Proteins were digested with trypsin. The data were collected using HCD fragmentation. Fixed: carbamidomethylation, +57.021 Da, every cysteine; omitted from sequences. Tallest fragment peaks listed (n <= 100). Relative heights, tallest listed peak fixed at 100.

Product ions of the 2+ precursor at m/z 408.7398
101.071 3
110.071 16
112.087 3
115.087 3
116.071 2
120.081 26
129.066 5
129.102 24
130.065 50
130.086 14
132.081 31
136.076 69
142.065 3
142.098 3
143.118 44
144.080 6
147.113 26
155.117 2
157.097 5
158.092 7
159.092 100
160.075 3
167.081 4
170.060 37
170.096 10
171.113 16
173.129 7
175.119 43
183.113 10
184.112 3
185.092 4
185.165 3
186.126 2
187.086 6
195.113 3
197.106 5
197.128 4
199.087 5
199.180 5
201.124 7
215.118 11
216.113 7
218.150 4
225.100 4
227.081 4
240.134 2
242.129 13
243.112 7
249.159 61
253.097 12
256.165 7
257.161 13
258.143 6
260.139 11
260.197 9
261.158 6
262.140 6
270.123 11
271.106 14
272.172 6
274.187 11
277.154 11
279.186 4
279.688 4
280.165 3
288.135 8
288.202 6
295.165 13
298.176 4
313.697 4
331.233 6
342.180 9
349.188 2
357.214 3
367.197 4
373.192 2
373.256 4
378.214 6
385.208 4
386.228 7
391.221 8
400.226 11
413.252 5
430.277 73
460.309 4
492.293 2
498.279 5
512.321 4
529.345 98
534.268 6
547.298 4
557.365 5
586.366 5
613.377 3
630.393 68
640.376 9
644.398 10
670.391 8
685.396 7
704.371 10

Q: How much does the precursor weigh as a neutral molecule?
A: 815.465 Da, calculated as (m/z − 1.00728) × 2.

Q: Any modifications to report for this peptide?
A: Nope.

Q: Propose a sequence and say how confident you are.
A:
  WTVGVVR: 99%

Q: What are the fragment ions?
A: 112.087 -> Imm-R-NH3, 158.092 -> y1-NH3, 159.092 -> Imm-W, 175.119 -> y1, 240.134 -> internal-TVG-H2O, 256.165 -> internal-VGV, 257.161 -> y2-NH3, 258.143 -> internal-TVG, 260.139 -> a2, 270.123 -> b2-H2O, 274.187 -> y2, 288.135 -> b2, 357.214 -> internal-TVGV, 373.256 -> y3, 400.226 -> p-NH3(2+), 413.252 -> y4-NH3, 430.277 -> y4, 512.321 -> y5-NH3, 529.345 -> y5, 630.393 -> y6

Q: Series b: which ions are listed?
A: b2.

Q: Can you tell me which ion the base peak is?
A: Ion Imm-W is the peak at m/z 159.092: the immonium ion of tryptophan.